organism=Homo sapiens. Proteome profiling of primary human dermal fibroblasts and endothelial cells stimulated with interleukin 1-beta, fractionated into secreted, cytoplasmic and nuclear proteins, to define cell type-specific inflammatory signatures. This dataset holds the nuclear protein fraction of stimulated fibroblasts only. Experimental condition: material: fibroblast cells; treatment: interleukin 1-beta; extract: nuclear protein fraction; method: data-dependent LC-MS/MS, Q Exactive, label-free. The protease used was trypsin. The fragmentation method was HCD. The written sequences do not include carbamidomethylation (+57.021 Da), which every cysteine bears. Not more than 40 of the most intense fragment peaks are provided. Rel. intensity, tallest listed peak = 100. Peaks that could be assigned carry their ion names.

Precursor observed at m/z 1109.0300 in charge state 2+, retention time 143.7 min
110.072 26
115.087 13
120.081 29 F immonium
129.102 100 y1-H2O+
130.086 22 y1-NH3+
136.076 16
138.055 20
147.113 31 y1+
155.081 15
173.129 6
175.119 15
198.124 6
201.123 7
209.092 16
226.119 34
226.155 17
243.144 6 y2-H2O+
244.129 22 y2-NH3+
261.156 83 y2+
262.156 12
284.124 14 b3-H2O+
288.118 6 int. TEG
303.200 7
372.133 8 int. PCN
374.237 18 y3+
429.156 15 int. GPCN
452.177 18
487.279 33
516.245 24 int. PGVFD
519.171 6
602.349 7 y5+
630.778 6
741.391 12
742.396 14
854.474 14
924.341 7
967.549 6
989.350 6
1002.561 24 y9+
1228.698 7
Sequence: Q(deam)ATEGPCNMPKPGVFDLINK [about even, 45%]; QATEGPCN(deam)MPKPGVFDLINK [less likely, 35%]; QATEGPCNMPKPGVFDLINK selected as M+1 [less likely, 10%]
From protein: Enoyl-CoA delta isomerase 2 (ECI2, O75521) | Residues: 71-90 | Species: Homo sapiens | Observed mass: 2216.045 Da